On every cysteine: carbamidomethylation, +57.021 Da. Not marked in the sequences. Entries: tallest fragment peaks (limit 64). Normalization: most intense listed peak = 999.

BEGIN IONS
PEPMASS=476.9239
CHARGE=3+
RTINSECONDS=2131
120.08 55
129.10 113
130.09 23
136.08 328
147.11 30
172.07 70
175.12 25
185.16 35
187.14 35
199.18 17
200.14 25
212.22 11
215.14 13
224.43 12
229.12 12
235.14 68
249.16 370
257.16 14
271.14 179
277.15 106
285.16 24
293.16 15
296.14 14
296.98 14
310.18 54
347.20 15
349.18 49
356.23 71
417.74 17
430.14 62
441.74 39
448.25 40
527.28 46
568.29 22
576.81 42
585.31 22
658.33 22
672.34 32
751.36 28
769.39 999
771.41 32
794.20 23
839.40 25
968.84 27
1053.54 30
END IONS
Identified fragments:
- y1, 175.12
- y3, 349.18
- y4, 448.25
- y5, 585.31
- y5²⁺, 293.16
- y6, 672.34
- y7, 769.39
- y8²⁺, 441.74
- y10, 1053.54
- y10²⁺, 527.28
- y11²⁺, 576.81
- b2, 277.15
- a2, 249.16
- int GN, 172.07
- int VGN, 271.14
- int GNL, 285.16
- immonium Y, 136.08
Matches: {"IYVGNLPSHVSSR": "very strong"}
Calculated mass: 1427.7521 Da; Error: -1.6 ppm; Intensity explained: 73%; Bond coverage: 9 of 12; Order not fixed by the main ion series: I1-Y2, G4-N5

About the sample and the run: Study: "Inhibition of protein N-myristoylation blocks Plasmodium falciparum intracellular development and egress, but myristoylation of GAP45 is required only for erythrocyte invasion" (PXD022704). The sample was taken from Plasmodium falciparum 3D7. The sample: strain: 3D7; material: schizont-stage parasites (saponin-lysed infected erythrocytes); treatment: vehicle (DMSO); time: 11 hours labelling, 34 to 45 hours post-invasion; medium: RPMI 1640 with Albumax II; extract: YnMyr-labelled proteins, neutravidin enriched. The protease used was trypsin. Measured on Q Exactive.